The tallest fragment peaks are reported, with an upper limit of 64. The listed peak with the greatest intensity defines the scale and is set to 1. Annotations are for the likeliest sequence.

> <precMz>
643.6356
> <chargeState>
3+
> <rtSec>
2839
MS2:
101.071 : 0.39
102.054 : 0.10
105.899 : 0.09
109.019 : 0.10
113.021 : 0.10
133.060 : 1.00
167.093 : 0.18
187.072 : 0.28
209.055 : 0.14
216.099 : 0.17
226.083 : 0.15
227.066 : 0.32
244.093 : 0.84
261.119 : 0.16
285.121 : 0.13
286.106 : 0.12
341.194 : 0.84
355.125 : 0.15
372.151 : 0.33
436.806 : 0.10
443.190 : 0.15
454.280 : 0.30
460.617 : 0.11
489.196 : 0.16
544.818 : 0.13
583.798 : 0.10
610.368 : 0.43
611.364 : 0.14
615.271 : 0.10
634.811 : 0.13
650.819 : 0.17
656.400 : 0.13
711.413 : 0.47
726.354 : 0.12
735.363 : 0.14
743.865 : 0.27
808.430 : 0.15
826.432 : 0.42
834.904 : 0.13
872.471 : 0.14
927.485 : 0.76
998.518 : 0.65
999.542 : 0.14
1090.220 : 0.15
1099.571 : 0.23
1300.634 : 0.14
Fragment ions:
341.194,y2
454.280,y3
610.368,y5
711.413,y6
826.432,y7
927.485,y8
998.518,y9
1099.571,y10
1300.634,y12
650.819,y12^2+
743.865,y14^2+
244.093,b2
372.151,b3
443.190,b4
808.430,y7-H2O
834.904,y16-NH3^2+
226.083,b2-H2O
227.066,b2-NH3
355.125,b3-NH3
216.099,a2
187.072,GE internal
101.071,immonium Q
102.054,immonium E
What it could be:
#1 DQQAGESNTATDTGVIH(+57.02)K (confidence 60%)
#2 DQQAGESNTATDTGVIHK(+57.02) (confidence 15%)
Localization is not certain.
Observed mass: 1927.885 Da

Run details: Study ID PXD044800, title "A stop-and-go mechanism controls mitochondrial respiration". The biological source of the sample is Saccharomyces cerevisiae. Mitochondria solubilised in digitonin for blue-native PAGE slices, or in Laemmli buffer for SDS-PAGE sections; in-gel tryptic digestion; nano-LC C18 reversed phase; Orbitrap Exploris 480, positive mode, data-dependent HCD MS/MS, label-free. Sample conditions: material: mitochondria. Protease for the digest: trypsin. Instrument used: Orbitrap Exploris 480.